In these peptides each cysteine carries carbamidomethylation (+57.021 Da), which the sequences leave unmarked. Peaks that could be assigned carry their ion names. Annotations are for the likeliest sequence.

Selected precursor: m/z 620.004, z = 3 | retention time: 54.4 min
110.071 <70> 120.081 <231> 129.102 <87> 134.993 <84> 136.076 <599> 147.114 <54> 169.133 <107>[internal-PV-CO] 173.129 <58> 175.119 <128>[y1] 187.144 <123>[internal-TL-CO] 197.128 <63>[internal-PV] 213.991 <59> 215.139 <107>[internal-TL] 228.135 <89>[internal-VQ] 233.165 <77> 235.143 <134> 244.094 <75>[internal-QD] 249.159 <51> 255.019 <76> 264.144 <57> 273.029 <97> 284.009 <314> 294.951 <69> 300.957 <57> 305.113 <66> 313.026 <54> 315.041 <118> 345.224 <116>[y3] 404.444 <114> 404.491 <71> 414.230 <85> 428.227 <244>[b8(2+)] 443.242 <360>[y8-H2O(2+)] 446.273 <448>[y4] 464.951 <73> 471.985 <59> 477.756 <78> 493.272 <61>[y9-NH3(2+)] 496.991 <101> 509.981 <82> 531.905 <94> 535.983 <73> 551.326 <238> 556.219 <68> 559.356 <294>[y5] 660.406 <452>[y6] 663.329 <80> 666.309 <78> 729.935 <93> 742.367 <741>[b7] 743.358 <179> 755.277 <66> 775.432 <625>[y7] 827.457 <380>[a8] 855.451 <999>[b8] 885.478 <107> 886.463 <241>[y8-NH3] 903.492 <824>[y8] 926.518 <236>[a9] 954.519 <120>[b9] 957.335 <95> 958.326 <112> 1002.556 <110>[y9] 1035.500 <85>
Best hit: SNRPVMGIVQDTLTAVR with an M+1 precursor
ID confidence: 0.90
Modifications: none
Theoretical neutral mass: 1855.9938 Da
Intensity explained: 61%
Species: Homo sapiens
Measured neutral mass: 1856.990 Da (M+1 peak)
Residues the ladder does not order: S1-G7, A15-V16

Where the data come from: The sample comes from Homo sapiens. Acquired with HCD fragmentation.